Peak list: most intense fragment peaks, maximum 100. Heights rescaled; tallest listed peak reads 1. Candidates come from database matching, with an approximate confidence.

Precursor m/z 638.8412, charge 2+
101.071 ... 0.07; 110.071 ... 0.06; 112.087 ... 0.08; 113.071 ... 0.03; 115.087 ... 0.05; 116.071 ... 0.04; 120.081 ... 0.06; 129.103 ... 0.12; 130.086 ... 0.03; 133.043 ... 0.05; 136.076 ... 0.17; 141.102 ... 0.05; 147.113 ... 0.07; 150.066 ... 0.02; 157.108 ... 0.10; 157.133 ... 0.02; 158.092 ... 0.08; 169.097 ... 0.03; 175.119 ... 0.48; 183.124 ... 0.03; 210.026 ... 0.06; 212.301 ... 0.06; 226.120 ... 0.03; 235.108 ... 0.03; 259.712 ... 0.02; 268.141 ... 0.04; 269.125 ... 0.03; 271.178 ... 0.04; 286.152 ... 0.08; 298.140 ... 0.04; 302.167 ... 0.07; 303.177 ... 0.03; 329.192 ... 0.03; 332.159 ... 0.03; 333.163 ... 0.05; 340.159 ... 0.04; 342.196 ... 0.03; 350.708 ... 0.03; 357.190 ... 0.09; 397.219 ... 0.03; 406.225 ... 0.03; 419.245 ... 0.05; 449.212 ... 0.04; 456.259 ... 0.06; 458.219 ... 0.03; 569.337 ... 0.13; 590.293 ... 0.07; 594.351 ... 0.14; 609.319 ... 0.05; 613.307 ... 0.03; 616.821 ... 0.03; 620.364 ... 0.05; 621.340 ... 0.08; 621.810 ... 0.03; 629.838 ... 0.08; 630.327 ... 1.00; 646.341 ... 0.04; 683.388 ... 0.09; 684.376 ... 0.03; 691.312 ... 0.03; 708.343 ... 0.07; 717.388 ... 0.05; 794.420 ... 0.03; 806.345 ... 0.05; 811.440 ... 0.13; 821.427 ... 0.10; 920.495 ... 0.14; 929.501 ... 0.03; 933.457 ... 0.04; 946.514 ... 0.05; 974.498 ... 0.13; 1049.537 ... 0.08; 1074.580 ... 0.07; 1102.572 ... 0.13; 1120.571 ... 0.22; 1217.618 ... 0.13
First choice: RAEVLNQYQR, probability 99%
Molecular formula: C54H89N19O17; Calculated monoisotopic mass: 1275.6684 Da; Error: -0.4 ppm; Matched intensity: 64%; Bonds covered: 9 of 9; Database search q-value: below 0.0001; Organism: Mus musculus; Measured neutral mass: 1275.668 Da
What each peak is:
m/z 630.327: parent-NH3(2+)
m/z 175.119: y1
m/z 1120.571: y9
m/z 136.076: Imm-Y
m/z 920.495: y7
m/z 811.440: b7
m/z 974.498: b8
m/z 569.337: b5
m/z 1102.572: b9
m/z 821.427: y6
m/z 157.108: y1-H2O
m/z 683.388: b6
m/z 357.190: b3
m/z 112.087: Imm-R-NH3
m/z 629.838: parent-H2O(2+)
m/z 286.152: y2-NH3
m/z 1049.537: y8
m/z 158.092: y1-NH3
m/z 101.071: Imm-Q
m/z 708.343: y5
m/z 456.259: b4
m/z 946.514: a8
m/z 340.159: b3-NH3
m/z 449.212: y3-NH3
m/z 406.225: b7(2+)
m/z 303.177: y2
m/z 691.312: y5-NH3
m/z 794.420: b7-NH3
m/z 329.192: a3
m/z 342.196: b6(2+)
m/z 397.219: b7-H2O(2+)

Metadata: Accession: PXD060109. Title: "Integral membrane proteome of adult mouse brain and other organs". Sampled organism(s): Mus musculus. Conditions of this sample: genotype: wild type; material: spleen; extract: integral membrane fraction (carbonate-extracted); time: adult. Proteolysis: trypsin.